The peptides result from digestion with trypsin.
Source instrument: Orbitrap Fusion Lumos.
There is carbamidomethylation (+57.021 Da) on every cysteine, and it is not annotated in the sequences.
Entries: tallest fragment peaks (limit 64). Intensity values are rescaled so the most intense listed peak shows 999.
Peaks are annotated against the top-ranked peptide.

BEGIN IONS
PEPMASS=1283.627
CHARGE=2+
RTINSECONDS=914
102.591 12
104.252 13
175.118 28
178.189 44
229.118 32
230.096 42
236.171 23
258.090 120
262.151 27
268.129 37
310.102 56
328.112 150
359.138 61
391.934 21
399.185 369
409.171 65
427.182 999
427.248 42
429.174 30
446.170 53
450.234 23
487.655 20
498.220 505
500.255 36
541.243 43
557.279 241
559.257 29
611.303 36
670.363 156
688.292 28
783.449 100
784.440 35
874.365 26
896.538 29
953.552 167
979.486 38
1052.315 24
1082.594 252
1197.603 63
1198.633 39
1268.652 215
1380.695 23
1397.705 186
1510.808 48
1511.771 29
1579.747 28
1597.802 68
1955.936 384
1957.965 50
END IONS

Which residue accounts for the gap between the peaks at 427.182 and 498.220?
Here the gap is 71.038, a match for alanine (A) with its residue mass of 71.037.

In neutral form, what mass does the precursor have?
The neutral mass is 2565.239 Da, from (m/z − 1.00728) × 2.

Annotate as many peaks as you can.
ion	m/z
y1 +R	175.118
y2 +S	262.151
y4 +TH	500.255
y5 +G	557.279
y6 +I	670.363
y7 +I	783.449
y8 +L	896.538
y9 +G	953.552
y10 +E	1082.594
y11 +D	1197.603
y12 +A	1268.652
y13 +E	1397.705
y14 +I	1510.808
y15 +S	1597.802
y18 +PCT	1955.936
b3 +[Gln->pyro-Glu]-QSE	328.112
b4 +V	427.182
b5 +A	498.220
b6 +L	611.303
y13-NH3	1380.695
b3-H2O	310.102
b4-H2O	409.171
a4	399.185
int(EV)	229.118
int(PC-CO)	230.096
int(PC)	258.090
int(PCT)	359.138
int(PCTS)	446.170
int(PCTSI)	559.257
int(PCTSIE)	688.292

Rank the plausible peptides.
#1 [Gln->pyro-Glu]-QSEVALPCTSIEADEGLIIGTHSR - 99%